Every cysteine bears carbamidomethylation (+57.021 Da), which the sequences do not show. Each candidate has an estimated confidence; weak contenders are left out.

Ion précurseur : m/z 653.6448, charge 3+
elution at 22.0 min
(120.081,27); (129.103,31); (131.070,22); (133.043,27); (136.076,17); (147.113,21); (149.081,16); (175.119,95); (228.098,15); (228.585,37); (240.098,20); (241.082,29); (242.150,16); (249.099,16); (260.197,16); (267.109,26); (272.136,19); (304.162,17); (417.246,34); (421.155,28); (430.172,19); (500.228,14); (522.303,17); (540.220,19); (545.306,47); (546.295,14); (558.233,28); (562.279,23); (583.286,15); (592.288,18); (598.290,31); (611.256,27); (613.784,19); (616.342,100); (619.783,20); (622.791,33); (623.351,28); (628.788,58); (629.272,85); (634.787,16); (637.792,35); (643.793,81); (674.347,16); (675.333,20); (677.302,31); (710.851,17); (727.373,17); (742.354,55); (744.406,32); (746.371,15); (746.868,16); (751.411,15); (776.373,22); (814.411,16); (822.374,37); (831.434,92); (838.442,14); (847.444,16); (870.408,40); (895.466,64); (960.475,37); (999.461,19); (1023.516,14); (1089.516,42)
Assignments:
m/z 175.119: y1
m/z 304.162: y2
m/z 417.246: y3
m/z 545.306: y4
m/z 616.342: y5
m/z 744.406: y6
m/z 831.434: y7
m/z 960.475: y8
m/z 1089.516: y9
m/z 267.109: b2
m/z 430.172: b3
m/z 558.233: b4
m/z 629.272: b5
m/z 742.354: b6
m/z 870.408: b7
m/z 999.461: b8
m/z 500.228: b8^2+
m/z 727.373: y6-NH3
m/z 814.411: y7-NH3
m/z 249.099: b2-H2O
m/z 540.220: b4-H2O
m/z 611.256: b5-H2O
m/z 242.150: int LQ
m/z 136.076: imm. Y
Ranked matches:
1) EHYQALQEESQAQLER (almost certain)
Modifications: none
Mass error: -0.2 ppm
Explained intensity: 47%
Backbone bonds with an ion: 14 of 15
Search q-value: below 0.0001
Organism: Homo sapiens

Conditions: The sample under study is from Homo sapiens. For digestion, trypsin was used. Setup: Orbitrap Exploris 480, HCD.